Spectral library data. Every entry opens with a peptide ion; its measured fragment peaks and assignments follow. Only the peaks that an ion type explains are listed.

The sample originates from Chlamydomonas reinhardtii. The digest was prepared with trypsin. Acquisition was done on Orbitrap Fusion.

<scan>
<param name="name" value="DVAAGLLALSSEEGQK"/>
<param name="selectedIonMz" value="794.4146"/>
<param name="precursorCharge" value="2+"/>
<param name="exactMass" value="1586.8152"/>
<mz_values>129.103 130.086 147.112 187.108 200.102 215.102 242.148 258.144 286.138 313.187 332.195 355.231 357.176 396.183 414.197 461.234 499.288 527.280 590.280 640.366 677.303 711.401 764.337 877.424 948.461 1061.543 1231.656 1302.690</mz_values>
<intensity_values>4.5 4.3 6.3 35.3 5.1 44.7 8.8 4.8 40.9 8.6 24.7 6.7 6.8 4.8 28.1 20.4 6.2 29.2 8.0 8.2 31.9 12.3 64.1 65.7 100.0 60.5 31.9 8.1</intensity_values>
<ann>"y(1)-18" "y(1)-17" "y(1)" "a(2)" "int AAG" "b(2)" "int VAA" "a(3)" "b(3)" "int AAGL" "y(3)" "int AGLL" "b(4)" "b(5)-18" "b(5)" "y(4)" "a(6)" "b(6)" "y(5)" "b(7)" "y(6)" "b(8)" "y(7)" "y(8)" "y(9)" "y(10)" "y(12)" "y(13)"</ann>
</scan>
Est. probability: 99%

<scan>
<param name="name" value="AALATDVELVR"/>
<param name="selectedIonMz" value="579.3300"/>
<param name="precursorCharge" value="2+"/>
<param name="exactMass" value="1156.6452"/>
<mz_values>143.081 175.119 256.165 387.270 499.288 615.382 730.411 831.457 902.493 1015.578</mz_values>
<intensity_values>18.7 26.3 37.4 17.3 25.6 61.1 17.6 86.3 100.0 15.8</intensity_values>
<ann>"b(2)" "y(1)" "b(3)" "y(3)" "y(4)-17" "y(5)" "y(6)" "y(7)" "y(8)" "y(9)"</ann>
</scan>
Est. probability: 99%

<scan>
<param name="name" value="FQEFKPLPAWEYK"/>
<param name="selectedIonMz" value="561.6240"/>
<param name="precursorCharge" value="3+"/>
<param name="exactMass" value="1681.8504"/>
<mz_values>120.081 129.102 136.076 147.113 183.149 211.144 259.107 276.134 310.176 397.197 405.175 484.219 555.950 566.313 625.298 695.362 696.334 704.367 704.870 793.389 1003.522</mz_values>
<intensity_values>100.0 47.0 15.6 9.8 9.8 8.7 16.1 15.7 18.5 24.6 9.7 12.5 18.0 10.1 16.8 13.6 11.2 9.5 16.0 49.0 33.1</intensity_values>
<ann>"F immonium" "y(1)-18" "Y immonium" "y(1)" "int PL-28" "int PL" "b(2)-17" "b(2)" "y(2)" "y(6)^2" "b(3)" "int PAWE" "precursor-17^3" "y(9)^2" "y(4)" "y(11)-18^2" "y(5)" "y(11)^2" "y(11)^2+i" "y(6)" "y(8)"</ann>
</scan>
Est. probability: 99%